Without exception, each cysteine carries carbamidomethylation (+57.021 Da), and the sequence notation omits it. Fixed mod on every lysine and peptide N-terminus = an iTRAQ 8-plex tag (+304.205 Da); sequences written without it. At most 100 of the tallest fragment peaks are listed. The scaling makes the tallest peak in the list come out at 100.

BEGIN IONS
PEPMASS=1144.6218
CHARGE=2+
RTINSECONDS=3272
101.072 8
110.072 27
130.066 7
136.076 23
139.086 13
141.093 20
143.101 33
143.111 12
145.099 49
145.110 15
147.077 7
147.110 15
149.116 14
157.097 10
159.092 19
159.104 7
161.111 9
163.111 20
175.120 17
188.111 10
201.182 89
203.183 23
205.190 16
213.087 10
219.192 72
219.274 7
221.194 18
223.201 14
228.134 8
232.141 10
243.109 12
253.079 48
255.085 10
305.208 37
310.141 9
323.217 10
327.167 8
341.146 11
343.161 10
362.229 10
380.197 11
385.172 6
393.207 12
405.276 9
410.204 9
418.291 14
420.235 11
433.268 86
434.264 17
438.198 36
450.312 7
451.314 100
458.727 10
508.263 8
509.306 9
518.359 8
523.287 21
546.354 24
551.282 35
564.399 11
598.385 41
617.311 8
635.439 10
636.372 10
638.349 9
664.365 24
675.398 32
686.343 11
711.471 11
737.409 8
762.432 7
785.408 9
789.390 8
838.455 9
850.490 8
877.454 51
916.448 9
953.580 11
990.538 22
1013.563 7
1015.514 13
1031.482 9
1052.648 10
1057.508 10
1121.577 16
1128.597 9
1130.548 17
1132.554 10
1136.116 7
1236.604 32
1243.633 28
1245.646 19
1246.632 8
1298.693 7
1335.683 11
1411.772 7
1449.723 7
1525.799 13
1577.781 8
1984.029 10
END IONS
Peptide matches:
* QLESDIMDVNQIFK (confidence 99%)
Modifications: only the fixed ones
Elemental formula: C87[13C]14H166N24[15N]2O31S
Precursor error: -2.3 ppm
Matched intensity: 29%
Bonds covered: 13 of 13
Protein match: Putative syntaxin-7 (C7M84_014084, A0A3R7SMV9)
Species: Penaeus vannamei
Neutral mass: 2287.229 Da
Residues the ladder does not order: none
Fragment ions: y1 451.314 | y2 598.385 | y3 711.471 | y5 953.580 | y6 1052.648 | y8 1298.693 | y9 1411.772 | b1 433.268 | b2 546.354 | b3 675.398 | b4 762.432 | b5 877.454 | b6 990.538 | b7 1121.577 | b8 1236.604 | b9 1335.683 | b10 1449.723 | b11 1577.781 | a1 405.276 | a2 518.359 | precursor-NH3++ 1136.116 | imm. Q 101.072

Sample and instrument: This sample is of Penaeus vannamei origin. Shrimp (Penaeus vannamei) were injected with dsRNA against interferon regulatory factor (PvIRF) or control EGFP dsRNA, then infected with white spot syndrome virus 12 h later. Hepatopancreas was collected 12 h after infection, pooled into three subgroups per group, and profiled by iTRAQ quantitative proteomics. Sample conditions: material: hepatopancreas; treatment: white spot syndrome virus infection; time: 12 h post infection. Digestion was done with trypsin. The mass spectrometer was Q Exactive HF.